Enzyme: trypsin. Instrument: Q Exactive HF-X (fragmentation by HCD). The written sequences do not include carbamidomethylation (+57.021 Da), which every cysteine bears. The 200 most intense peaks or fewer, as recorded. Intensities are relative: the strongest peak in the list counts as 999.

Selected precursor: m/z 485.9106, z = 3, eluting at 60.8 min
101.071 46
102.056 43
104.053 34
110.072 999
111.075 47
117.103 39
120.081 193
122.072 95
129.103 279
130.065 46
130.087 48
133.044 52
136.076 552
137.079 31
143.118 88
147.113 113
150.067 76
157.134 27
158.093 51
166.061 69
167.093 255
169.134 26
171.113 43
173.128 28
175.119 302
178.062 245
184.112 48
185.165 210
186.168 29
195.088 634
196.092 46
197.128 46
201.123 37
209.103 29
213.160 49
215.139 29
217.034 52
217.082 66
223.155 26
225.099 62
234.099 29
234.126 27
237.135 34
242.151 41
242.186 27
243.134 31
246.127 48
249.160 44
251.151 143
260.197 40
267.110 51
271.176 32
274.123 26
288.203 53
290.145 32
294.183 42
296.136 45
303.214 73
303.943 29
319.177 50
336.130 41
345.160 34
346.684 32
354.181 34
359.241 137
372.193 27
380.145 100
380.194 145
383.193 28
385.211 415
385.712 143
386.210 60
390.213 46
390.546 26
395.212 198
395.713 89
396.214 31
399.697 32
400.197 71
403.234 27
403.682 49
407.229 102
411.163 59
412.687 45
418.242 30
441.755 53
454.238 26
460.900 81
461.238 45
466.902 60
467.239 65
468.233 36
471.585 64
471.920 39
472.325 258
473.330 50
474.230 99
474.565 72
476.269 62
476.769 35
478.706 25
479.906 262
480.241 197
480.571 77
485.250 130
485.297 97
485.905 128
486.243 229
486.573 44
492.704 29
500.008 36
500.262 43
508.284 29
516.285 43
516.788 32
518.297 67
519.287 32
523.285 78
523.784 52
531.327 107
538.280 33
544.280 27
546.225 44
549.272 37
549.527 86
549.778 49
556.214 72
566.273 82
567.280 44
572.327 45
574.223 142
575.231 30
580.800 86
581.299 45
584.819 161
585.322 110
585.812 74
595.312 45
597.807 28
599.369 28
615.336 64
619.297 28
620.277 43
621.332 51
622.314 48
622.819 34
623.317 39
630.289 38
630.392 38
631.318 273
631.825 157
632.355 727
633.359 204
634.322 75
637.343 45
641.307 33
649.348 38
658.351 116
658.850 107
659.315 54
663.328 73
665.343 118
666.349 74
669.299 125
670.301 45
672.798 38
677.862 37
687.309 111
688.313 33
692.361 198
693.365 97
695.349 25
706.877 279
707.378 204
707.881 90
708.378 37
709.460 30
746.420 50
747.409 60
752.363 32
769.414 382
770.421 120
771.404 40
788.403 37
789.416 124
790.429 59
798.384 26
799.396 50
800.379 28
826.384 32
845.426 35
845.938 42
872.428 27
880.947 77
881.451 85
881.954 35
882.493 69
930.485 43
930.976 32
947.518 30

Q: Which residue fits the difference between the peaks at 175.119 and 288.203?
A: The interval measures 113.084 and matches leucine or isoleucine (L/I), residue mass 113.084.

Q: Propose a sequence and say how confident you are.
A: GHTDYIHCLALR
Probability correct: 0.99

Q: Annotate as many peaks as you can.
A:
- 110.072: imm(H)
- 632.355: y5
- 195.088: b2
- 136.076: imm(Y)
- 385.211: y6²⁺
- 769.414: y6
- 175.119: y1
- 631.318: y10²⁺
- 479.906: p-H2O³⁺
- 472.325: y4
- 167.093: a2
- 633.359: y5 isotope
- 480.241: p-H2O³⁺ isotope
- 631.825: y10²⁺ isotope
- 385.712: y6²⁺ isotope
- 574.223: b5
- 359.241: y3
- 669.299: b6-H2O
- 770.421: y6 isotope
- 687.309: b6
- 380.145: int(TDY)
- 580.800: y9²⁺
- 523.285: y8²⁺
- 480.571: p-H2O³⁺ 2nd isotope
- 556.214: b5-H2O
- 882.493: y7
- 217.082: int(TD)
- 467.239: y11³⁺ isotope
- 615.336: y5-NH3
- 466.902: y11³⁺
- 411.163: b4
- 659.315: a6
- 441.755: y7²⁺
- 288.203: y2
- 523.784: y8²⁺ isotope
- 133.044: imm(C(cam))
- 158.093: y1-NH3
- 473.330: y4 isotope
- 403.682: b7-H2O²⁺
- 246.127: int(CL-CO)
- 622.314: y10-H2O²⁺
- 111.075: imm(H) isotope
- 196.092: b2 isotope
- 581.299: y9²⁺ isotope
- 296.136: b3
- 670.301: b6-H2O isotope
- 412.687: b7²⁺
- 623.317: y10-H2O²⁺ 2nd isotope
- 622.819: y10-H2O²⁺ isotope
- 345.160: int(CLA)
- 641.307: b11²⁺
- 688.313: b6 isotope
- 271.176: y2-NH3
- 137.079: imm(Y) isotope
- 575.231: b5 isotope
- 492.704: b8²⁺
- 274.123: int(CL)
Likely also present: IHEWVPPSTPYK (3+, m/z 485.25): y1 147.113, b2 251.151, b3 380.194, y3 407.229, b4 566.273, y5 595.312, b5 665.343, y6 692.361, y7 789.416